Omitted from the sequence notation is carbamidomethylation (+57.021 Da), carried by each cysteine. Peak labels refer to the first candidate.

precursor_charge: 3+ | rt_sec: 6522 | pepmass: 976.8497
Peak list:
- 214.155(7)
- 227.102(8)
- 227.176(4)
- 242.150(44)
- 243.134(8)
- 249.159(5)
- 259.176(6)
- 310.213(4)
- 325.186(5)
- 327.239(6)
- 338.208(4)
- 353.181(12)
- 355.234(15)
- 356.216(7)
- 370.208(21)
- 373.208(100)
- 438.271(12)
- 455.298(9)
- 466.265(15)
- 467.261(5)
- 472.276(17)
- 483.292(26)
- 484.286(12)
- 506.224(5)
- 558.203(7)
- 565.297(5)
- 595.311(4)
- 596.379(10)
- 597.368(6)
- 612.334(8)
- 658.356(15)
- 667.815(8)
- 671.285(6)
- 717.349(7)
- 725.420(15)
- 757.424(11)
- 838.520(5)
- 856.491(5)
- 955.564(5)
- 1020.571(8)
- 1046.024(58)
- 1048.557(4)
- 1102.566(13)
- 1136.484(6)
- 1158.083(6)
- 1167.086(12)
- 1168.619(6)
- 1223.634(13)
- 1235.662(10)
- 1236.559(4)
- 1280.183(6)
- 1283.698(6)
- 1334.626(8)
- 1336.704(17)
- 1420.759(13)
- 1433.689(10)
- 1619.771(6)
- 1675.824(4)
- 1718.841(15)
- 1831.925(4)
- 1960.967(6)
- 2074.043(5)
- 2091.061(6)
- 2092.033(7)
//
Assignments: 214.155 [a3] | 227.102 [int PE] | 227.176 [int LI] | 242.150 [b3] | 243.134 [int IE] | 338.208 [int LIE-H2O] | 353.181 [b4-NH3] | 355.234 [int IQL] | 356.216 [int LIE] | 370.208 [b4] | 373.208 [y3] | 455.298 [a5] | 466.265 [b5-NH3] | 483.292 [b5] | 558.203 [int PTDDE] | 596.379 [b6] | 671.285 [int PTDDEI] | 725.420 [b7] | 1046.024 [y18++] | 1102.566 [y19++] | 1158.083 [y20-H2O++] | 1167.086 [y20++] | 1223.634 [y21++] | 1280.183 [y22++] | 1283.698 [y11] | 1420.759 [y12]
Peptide call: GAIQLIEIPTDDEIHDNIVVIWAPEK (90%)
Modified residues: none | Calculated mass: 2927.5280 Da | Cleavages seen: 9 of 25 | Order not shown by the fragments: G1-I3, P9-I14, D16-A23, P24-K26

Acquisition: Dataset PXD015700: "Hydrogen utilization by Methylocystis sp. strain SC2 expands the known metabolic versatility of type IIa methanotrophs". Organism: Methylocystis hydrogenophila. The sample: strain: SC2; material: cells. Cleaved with trypsin. MS used: Q Exactive.